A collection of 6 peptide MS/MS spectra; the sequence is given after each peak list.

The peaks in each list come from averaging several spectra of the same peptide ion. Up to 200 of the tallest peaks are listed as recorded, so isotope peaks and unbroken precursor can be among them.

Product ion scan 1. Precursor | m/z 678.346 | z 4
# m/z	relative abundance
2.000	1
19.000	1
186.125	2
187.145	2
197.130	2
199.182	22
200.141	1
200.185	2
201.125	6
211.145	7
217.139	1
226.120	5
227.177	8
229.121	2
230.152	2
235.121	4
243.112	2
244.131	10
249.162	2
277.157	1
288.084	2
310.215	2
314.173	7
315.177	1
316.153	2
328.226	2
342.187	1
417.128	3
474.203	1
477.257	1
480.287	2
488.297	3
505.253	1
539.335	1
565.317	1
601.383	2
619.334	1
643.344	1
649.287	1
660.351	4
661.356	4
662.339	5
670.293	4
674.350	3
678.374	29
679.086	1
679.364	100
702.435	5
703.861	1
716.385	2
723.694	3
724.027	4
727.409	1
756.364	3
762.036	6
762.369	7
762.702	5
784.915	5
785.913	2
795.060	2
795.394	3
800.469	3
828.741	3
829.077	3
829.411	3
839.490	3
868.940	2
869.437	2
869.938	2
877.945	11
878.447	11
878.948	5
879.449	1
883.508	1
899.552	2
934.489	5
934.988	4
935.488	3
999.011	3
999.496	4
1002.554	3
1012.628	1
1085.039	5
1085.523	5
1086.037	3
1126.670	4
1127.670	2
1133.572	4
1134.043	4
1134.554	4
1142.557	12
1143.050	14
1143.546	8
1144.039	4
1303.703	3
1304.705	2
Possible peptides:
- IITVDGDEIGEHQGLMYHTLGQRK	0.99
Modified residues: none; Chemical formula: C117H188N34O38S; Backbone bonds with an ion: 15 of 23; Residues the ladder does not order: G6-D7, G10-E11, G14-M16, G21-K24
Matched peaks:
y4+: 488.297
y5+: 601.383
y6+: 702.435
y7+: 839.490
y8+: 1002.554
y11+: 1303.703
y12++: 716.385
y13++: 784.915
y15++: 877.945
y16++: 934.489
y17++: 999.011
y19++: 1085.039
y19+++: 723.694
y20+++: 762.036
y21+++: 795.060
y22+++: 828.741
b2+: 227.177
b3+: 328.226
b11+: 1142.557
y11-H2O++: 643.344
y15-H2O++: 868.940
y20-NH3++: 1134.043
b3-H2O+: 310.215
a2+: 199.182
int(TV): 201.125
int(DGD): 288.084
int(TVD): 316.153
int(GQR): 342.187
int(DGDE): 417.128
a2+ iso1: 200.185
y19+++ iso1: 724.027
y20+++ iso1: 762.369
y20+++ iso2: 762.702
y21+++ iso1: 795.394
y22+++ iso1: 829.077
y22+++ iso2: 829.411
y15-H2O++ iso1: 869.437
y15-H2O++ iso2: 869.938
y15++ iso1: 878.447
y15++ iso2: 878.948
y15++ iso3: 879.449
y16++ iso1: 934.988
y16++ iso2: 935.488
y19++ iso1: 1085.523
y19++ iso2: 1086.037
y20-NH3++ iso1: 1134.554
b11+ iso1: 1143.546
y11+ iso1: 1304.705

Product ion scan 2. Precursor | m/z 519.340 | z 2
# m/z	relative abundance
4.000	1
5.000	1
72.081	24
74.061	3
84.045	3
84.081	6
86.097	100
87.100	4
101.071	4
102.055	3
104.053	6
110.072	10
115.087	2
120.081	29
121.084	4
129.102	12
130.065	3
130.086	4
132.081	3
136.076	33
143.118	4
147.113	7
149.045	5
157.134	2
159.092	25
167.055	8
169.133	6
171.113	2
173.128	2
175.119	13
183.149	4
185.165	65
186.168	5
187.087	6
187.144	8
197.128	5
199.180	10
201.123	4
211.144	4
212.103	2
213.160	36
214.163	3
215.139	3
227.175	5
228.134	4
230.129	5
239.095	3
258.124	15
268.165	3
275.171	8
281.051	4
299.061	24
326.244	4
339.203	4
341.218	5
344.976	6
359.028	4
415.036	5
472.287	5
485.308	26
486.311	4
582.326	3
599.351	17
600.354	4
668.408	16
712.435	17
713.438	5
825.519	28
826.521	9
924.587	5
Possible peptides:
- IVIINPLGAK	0.99
Modified residues: none; Chemical formula: C49H88N12O12; Backbone bonds with an ion: 7 of 9; Residues the ladder does not order: P6-L7, G8-A9
Matched peaks:
y1+: 147.113
y3+: 275.171
y5+: 485.308
y6+: 599.351
y7+: 712.435
y8+: 825.519
y9+: 924.587
b2+: 213.160
b3+: 326.244
y1-H2O+: 129.102
y1-NH3+: 130.086
y2-NH3+: 201.123
y6-NH3+: 582.326
a2+: 185.165
int(LG-CO): 143.118
int(LG): 171.113
int(PL-CO): 183.149
int(II-CO): 199.180
int(PL): 211.144
int(NP): 212.103
int(II): 227.175
int(IN): 228.134
int(PLG): 268.165
int(PLGA): 339.203
int(IIN): 341.218
V immonium: 72.081
K-NH3 immonium: 84.081
L/I immonium: 86.097
L/I immonium iso1: 87.100
a2+ iso1: 186.168
b2+ iso1: 214.163
y5+ iso1: 486.311
y6+ iso1: 600.354
y7+ iso1: 713.438
y8+ iso1: 826.521

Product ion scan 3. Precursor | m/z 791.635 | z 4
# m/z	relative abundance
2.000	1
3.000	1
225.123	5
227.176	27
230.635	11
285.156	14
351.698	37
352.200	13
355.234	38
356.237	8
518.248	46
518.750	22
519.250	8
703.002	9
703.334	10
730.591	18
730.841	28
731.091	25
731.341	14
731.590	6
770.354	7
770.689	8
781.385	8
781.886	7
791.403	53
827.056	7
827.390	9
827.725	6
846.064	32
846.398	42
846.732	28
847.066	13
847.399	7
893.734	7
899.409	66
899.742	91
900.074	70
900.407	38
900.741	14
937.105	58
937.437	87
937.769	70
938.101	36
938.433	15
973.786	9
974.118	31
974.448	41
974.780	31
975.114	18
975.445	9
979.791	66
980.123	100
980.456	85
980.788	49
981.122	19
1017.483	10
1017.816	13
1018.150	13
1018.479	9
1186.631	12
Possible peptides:
- IIQIC(cam)GGLSDREMEAQVLDSMDLERER	0.90
Modified residues: carbamidomethylation on C5; Chemical formula: C129H219N39O47S3; Backbone bonds with an ion: 12 of 26; Residues the ladder does not order: G7-L8, S9-D10, R11-E14, A15-D19, S20-D22, L23-E24, R25-R27
Matched peaks:
y3++: 230.635
y5++: 351.698
y8++: 518.248
y13++: 781.385
y17+++: 703.002
y19+++: 770.354
y21+++: 827.056
y22+++: 846.064
y23+++: 899.409
y24+++: 937.105
y25+++: 979.791
y26+++: 1017.483
b2+: 227.176
b3+: 355.234
y5++ iso1: 352.200
b3+ iso1: 356.237
y8++ iso1: 518.750
y8++ iso2: 519.250
y17+++ iso1: 703.334
y19+++ iso1: 770.689
y13++ iso1: 781.886
y21+++ iso1: 827.390
y21+++ iso2: 827.725
y22+++ iso1: 846.398
y22+++ iso2: 846.732
y22+++ iso3: 847.066
y23+++ iso1: 899.742
y23+++ iso2: 900.074
y23+++ iso3: 900.407
y24+++ iso1: 937.437
y24+++ iso2: 937.769
y24+++ iso3: 938.101
y25+++ iso1: 980.123
y25+++ iso2: 980.456
y25+++ iso3: 980.788
y26+++ iso1: 1017.816
y26+++ iso2: 1018.150
y26+++ iso3: 1018.479

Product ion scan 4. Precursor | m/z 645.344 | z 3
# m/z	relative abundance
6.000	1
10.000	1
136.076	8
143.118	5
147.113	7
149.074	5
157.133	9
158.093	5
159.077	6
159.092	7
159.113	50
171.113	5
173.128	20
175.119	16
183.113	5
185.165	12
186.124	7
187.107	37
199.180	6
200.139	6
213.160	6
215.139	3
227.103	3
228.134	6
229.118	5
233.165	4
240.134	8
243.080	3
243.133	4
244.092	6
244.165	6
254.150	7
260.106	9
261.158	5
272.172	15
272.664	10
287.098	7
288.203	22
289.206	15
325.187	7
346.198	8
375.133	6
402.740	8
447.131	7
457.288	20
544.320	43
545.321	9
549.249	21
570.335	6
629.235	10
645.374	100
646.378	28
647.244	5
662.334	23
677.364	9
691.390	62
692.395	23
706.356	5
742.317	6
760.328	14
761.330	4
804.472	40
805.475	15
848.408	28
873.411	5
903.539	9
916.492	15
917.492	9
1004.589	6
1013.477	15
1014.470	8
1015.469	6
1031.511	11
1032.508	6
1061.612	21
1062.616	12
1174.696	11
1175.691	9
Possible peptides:
- IN(deam)GNC(cam)SIIGTVIFSGKPR	0.90
- INGN(deam)C(cam)SIIGTVIFSGKPR	0.10
These differ only in where the modification sits.
Modified residues: deamidation on N2 and carbamidomethylation on C5; Chemical formula: C84H140N24O26S; Backbone bonds with an ion: 12 of 17; Residues the ladder does not order: I1-N2, G3-S6, G15-K16
Matched peaks for the leading candidate:
y1+: 175.119
y2+: 272.172
y4+: 457.288
y5+: 544.320
y5++: 272.664
y6+: 691.390
y6++: 346.198
y7+: 804.472
y7++: 402.740
y8+: 903.539
y9+: 1004.589
y10+: 1061.612
y11+: 1174.696
b2+: 229.118
b6+: 647.244
b7+: 760.328
b8+: 873.411
y1-NH3+: 158.093
b6-H2O+: 629.235
b7-H2O+: 742.317
b10-H2O+: 1013.477
int(IG-CO): 143.118
int(GT): 159.077
int(IG): 171.113
int(VI-CO): 185.165
int(GK): 186.124
int(VI): 213.160
int(IF-CO): 233.165
int(IF): 261.158
int(N(deam)GN): 287.098
int(N(deam)GNC(cam)): 447.131
y5+ iso1: 545.321
y6+ iso1: 692.395
b7+ iso1: 761.330
y7+ iso1: 805.475
b10-H2O+ iso1: 1014.470
b10-H2O+ iso2: 1015.469
y10+ iso1: 1062.616
y11+ iso1: 1175.691

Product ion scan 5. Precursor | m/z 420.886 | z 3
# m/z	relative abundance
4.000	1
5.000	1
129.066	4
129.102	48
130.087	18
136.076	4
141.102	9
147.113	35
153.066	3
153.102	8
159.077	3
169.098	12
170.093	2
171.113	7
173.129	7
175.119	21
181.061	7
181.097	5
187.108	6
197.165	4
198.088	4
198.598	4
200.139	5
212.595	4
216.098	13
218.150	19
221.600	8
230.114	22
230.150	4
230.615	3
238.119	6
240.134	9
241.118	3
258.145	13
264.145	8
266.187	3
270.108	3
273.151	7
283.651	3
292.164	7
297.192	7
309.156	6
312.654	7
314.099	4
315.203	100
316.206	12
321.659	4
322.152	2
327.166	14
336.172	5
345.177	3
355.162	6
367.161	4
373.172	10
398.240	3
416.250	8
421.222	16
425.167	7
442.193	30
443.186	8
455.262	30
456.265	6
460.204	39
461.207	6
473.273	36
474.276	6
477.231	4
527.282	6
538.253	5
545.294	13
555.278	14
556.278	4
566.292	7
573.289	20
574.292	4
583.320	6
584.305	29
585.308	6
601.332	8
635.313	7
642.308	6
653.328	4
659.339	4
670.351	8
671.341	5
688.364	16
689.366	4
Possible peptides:
- KEDSISQGTPAK	0.99
Modified residues: none; Chemical formula: C52H89N15O21; Backbone bonds with an ion: 10 of 11; Residues the ladder does not order: K1-E2
Matched peaks:
y1+: 147.113
y2+: 218.150
y3+: 315.203
y4+: 416.250
y5+: 473.273
y6+: 601.332
y7+: 688.364
b2+: 258.145
b3+: 373.172
b4+: 460.204
b5+: 573.289
y1-H2O+: 129.102
y1-NH3+: 130.087
y2-H2O+: 200.139
y3-H2O+: 297.192
y4-H2O+: 398.240
y5-H2O+: 455.262
y6-H2O+: 583.320
y6-NH3+: 584.305
y6-H2O++: 292.164
y7-H2O+: 670.351
y7-NH3+: 671.341
y7-NH3++: 336.172
b2-H2O+: 240.134
b2-NH3+: 241.118
b3-H2O+: 355.162
b4-H2O+: 442.193
b4-H2O++: 221.600
b5-H2O+: 555.278
b6-H2O+: 642.308
b6-H2O++: 321.659
b6-NH3++: 322.152
a2+: 230.150
a3+: 345.177
a5+: 545.294
int(PA-CO): 141.102
int(GT): 159.077
int(PA): 169.098
int(SQ-H2O): 198.088
int(SQ): 216.098
int(GTPA): 327.166
y3+ iso1: 316.206
y5-H2O+ iso1: 456.265
b4+ iso1: 461.207
y5+ iso1: 474.276
b5-H2O+ iso1: 556.278
b5+ iso1: 574.292
y6-NH3+ iso1: 585.308
y7+ iso1: 689.366

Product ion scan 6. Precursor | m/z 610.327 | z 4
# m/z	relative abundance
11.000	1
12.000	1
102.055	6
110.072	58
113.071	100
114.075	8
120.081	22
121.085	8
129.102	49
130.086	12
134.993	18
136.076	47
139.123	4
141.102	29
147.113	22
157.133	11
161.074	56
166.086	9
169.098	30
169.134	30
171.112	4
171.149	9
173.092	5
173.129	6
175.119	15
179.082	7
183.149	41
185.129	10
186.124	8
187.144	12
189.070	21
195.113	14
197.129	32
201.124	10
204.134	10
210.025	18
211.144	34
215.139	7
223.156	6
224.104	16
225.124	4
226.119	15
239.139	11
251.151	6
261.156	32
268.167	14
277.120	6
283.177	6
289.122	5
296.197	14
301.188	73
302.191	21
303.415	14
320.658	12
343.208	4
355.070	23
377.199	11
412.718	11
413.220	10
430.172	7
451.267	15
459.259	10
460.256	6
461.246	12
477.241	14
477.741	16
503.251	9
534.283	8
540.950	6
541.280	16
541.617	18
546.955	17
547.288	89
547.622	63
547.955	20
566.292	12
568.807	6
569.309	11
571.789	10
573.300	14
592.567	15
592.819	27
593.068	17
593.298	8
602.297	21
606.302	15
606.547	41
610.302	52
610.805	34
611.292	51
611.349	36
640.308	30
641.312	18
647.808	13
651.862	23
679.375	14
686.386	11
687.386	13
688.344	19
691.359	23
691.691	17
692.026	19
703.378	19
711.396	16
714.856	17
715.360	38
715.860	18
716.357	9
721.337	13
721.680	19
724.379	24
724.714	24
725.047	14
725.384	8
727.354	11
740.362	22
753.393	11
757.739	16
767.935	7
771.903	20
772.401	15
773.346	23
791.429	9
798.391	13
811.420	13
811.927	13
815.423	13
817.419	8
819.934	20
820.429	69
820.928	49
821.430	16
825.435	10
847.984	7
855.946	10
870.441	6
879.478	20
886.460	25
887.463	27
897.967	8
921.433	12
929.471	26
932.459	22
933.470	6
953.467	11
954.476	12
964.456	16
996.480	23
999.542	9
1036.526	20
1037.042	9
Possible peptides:
- KAAAAAKGMPLYEHIAELNGTPGK	0.99
Modified residues: none; Chemical formula: C108H176N30O32S; Backbone bonds with an ion: 12 of 23; Residues the ladder does not order: K1-M9, P10-L11, Y12-E13, G20-T21
Matched peaks:
y1+: 147.113
y2+: 204.134
y3+: 301.188
y5+: 459.259
y6+: 573.300
y7+: 686.386
y8+: 815.423
y9+: 886.460
y10+: 999.542
y11++: 568.807
y13++: 714.856
y15++: 819.934
y15+++: 546.955
b13++: 651.862
y1-H2O+: 129.102
y1-NH3+: 130.086
y2-H2O+: 186.124
y3-H2O+: 283.177
y8-NH3+: 798.391
y15-NH3++: 811.420
b10-H2O+: 879.478
b15-H2O++: 767.935
int(YEH): 430.172
int(PLYE): 503.251
int(PLYEH): 640.308
int(PLYEHI): 753.393
E immonium: 102.055
H immonium: 110.072
Y immonium: 136.076
y3+ iso1: 302.191
y5+ iso1: 460.256
int(PLYEH) iso1: 641.312
y15-NH3++ iso1: 811.927
y9+ iso1: 887.463

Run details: Sample from Escherichia coli. The fragments were produced by HCD.